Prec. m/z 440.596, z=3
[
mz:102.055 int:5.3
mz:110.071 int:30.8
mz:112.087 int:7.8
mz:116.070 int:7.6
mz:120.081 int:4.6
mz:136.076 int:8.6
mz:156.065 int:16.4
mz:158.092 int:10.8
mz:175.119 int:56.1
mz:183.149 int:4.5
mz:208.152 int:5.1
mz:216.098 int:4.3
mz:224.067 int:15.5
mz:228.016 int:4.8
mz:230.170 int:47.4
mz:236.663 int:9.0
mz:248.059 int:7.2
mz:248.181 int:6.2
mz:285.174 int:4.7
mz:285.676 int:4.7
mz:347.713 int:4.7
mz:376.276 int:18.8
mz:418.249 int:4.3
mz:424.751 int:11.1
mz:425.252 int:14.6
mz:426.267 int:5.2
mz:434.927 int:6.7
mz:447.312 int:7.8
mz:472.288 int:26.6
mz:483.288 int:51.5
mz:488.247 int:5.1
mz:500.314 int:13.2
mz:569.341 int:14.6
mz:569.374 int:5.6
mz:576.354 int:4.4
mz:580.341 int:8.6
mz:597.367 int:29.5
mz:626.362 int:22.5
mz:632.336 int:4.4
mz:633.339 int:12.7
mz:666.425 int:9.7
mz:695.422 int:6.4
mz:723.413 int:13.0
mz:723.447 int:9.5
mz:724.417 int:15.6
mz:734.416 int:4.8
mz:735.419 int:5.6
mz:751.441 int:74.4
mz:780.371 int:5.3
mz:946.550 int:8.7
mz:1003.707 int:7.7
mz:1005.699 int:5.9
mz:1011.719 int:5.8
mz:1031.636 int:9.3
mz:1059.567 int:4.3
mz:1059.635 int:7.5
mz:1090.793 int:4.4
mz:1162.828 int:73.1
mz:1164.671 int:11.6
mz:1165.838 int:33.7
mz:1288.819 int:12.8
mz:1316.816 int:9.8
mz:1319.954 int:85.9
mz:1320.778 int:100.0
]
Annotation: 112.087 imm R-NH3, 158.092 y1-NH3, 175.119 y1, 230.170 cleaved tag, 285.174 y5²⁺, 347.713 b5²⁺, 424.751 b7²⁺, 426.267 b2-NH3, 472.288 y4, 483.288 b3-NH3, 500.314 b3, 569.341 y5, 569.374 a4, 580.341 b4-NH3, 597.367 b4, 626.362 y6, 723.413 y7, 723.447 a6, 734.416 b6-NH3, 751.441 b6
Candidate: (tmt)-RGGPPGPPISR
Certainty: secure, 99%
Lower-ranked matches: none in contention
Mods: a TMT 6/10/11-plex tag on the N-terminus | Theoretical neutral mass: 1318.7673 Da | Explained intensity: 40% | Neutral mass: 1318.766 Da

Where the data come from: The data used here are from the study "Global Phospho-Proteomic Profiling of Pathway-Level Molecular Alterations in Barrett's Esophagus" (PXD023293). The origin of the sample is Homo sapiens. The protease used was trypsin. Tandem mass spectra were obtained on Q Exactive HF-X. Fragment peaks have been charge-reduced to 1+ wherever their charge could be determined.